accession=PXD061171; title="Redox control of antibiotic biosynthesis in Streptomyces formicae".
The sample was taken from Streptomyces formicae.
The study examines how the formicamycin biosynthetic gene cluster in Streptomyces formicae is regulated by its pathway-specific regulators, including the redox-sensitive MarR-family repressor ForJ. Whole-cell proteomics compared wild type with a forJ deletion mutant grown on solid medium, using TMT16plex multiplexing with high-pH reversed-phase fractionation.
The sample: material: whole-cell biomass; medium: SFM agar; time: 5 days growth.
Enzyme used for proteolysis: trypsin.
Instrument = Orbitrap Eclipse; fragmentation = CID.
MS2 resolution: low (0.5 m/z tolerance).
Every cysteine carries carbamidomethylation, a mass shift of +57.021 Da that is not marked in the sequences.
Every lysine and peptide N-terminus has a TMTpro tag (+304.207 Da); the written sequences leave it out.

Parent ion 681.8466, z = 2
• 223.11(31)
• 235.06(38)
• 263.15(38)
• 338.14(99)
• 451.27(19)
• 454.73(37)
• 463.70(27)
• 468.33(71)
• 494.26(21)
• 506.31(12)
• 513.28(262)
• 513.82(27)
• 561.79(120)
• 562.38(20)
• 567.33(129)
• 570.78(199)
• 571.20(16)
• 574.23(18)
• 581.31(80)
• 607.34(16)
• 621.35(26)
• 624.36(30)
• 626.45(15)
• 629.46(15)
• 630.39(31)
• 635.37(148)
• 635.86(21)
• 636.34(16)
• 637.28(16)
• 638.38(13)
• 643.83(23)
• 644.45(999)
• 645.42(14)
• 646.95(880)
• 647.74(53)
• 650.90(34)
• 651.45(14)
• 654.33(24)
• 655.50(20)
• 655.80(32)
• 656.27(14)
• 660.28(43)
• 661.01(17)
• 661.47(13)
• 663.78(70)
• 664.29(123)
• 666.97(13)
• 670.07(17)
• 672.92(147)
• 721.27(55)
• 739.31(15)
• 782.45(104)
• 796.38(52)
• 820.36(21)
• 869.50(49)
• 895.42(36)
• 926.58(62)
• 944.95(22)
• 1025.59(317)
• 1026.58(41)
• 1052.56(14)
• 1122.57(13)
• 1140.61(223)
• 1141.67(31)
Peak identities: y2 (223.11) | y3 (338.14) | b1 (468.33) | y5 (494.26) | b2 (567.33) | y6 (581.31) | b3 (624.36) | y7-H2O (664.29) | precursor-H2O²⁺ (672.92) | y8-H2O (721.27) | b5 (782.45) | y9 (796.38) | b6 (869.50) | y10 (895.42) | b7 (926.58) | b8 (1025.59) | b8 isotope (1026.58) | b9 (1140.61) | b9 isotope (1141.67)
Putative IDs:
1. YVGGTSGVDFG (0.99)
Precursor mass error: -0.1 ppm
Matched intensity: 33%
Backbone bonds with an ion: 8 of 10
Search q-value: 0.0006
Organism: Streptomyces formicae
Precursor neutral mass: 1361.679 Da
Specificity: one end was not made by the enzyme